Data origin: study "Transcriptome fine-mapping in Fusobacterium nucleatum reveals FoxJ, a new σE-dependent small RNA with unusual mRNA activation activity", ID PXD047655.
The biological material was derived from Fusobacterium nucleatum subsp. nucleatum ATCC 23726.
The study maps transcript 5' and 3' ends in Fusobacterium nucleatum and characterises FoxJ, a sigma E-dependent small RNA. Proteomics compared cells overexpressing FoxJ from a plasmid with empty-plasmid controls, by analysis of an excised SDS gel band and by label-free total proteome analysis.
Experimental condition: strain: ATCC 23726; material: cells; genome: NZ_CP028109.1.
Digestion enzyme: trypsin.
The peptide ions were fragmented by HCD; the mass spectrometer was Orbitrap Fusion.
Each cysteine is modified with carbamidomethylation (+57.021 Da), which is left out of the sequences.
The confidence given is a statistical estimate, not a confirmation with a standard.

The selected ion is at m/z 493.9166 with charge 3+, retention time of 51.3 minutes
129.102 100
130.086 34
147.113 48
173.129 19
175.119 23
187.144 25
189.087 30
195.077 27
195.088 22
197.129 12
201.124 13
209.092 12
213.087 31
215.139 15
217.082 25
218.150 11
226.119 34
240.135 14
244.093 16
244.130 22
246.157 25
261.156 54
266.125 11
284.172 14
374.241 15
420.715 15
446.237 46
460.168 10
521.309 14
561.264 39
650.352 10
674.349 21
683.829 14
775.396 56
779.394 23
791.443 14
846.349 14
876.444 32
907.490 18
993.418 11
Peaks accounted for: 147.11 y1 +K, 261.16 y2 +N, 374.24 y3 +L, 521.31 y4 +F, 650.35 y5 +E, 779.39 y6 +E, 907.49 y7 +K, 683.83 y11^2, 201.12 b2 +IS, 129.10 y1-18, 130.09 y1-17, 244.13 y2-17, 173.13 a2, 460.17 int(SENE)
Call: ISENEKEEFLNK
ID confidence: 0.99
Mods: none
Formula: C64H102N16O24
Calculated monoisotopic mass: 1478.7253 Da
Precursor mass error: +1.8 ppm
Intensity explained: 40%
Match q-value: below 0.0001
Organism: Fusobacterium nucleatum
Measured neutral mass: 1478.728 Da
Residues whose order the peaks leave open: E3-E5